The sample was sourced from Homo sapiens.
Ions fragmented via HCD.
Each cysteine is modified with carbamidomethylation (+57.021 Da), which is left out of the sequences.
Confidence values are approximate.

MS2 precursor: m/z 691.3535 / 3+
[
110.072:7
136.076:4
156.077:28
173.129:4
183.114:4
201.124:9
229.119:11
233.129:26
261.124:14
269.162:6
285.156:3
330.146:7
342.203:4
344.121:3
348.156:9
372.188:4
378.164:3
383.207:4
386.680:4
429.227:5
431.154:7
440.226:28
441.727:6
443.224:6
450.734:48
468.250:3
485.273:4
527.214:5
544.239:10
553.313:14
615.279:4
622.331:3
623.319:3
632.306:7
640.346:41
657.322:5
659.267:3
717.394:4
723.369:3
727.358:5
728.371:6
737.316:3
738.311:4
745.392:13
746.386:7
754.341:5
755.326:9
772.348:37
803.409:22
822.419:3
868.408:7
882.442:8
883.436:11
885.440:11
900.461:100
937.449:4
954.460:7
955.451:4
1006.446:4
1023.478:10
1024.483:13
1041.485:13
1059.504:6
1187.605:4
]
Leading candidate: LDLSNNDISSLPYSLGNLH [0.99]
PTMs: none | Molecular formula: C90H142N24O32 | Calculated monoisotopic mass: 2071.0222 Da | Share of listed intensity explained: 80% | Bond coverage: 15 of 18 | Protein: Leucine-rich repeat-containing protein 40 (LRRC40, Q9H9A6) | Species: Homo sapiens | Stretches of unproven order: L1-D2
Fragment assignments:
  110.072 H immonium
  136.076 Y immonium
  156.077 y1
  201.124 a2
  229.119 b2
  233.129 internal PY-CO
  261.124 internal PY
  269.162 y2
  285.156 internal LGN
  330.146 internal PYS-H2O
  342.203 b3
  344.121 internal NND
  348.156 internal PYS
  372.188 internal SLGN
  383.207 y3
  431.154 internal SNND
  440.226 y4
  441.727 y8-H2O++
  450.734 y8++
  553.313 y5
  622.331 y6-H2O
  623.319 y6-NH3
  632.306 internal PYSLGN
  640.346 y6
  657.322 b6
  754.341 b7-H2O
  755.326 b7-NH3
  772.348 b7
  803.409 y7
  822.419 y15++
  868.408 b8-NH3
  882.442 y8-H2O
  883.436 y8-NH3
  885.440 b8
  900.461 y8
  954.460 b9-H2O
  955.451 b9-NH3
  1041.485 b10-H2O
  1059.504 b10
  1187.605 y11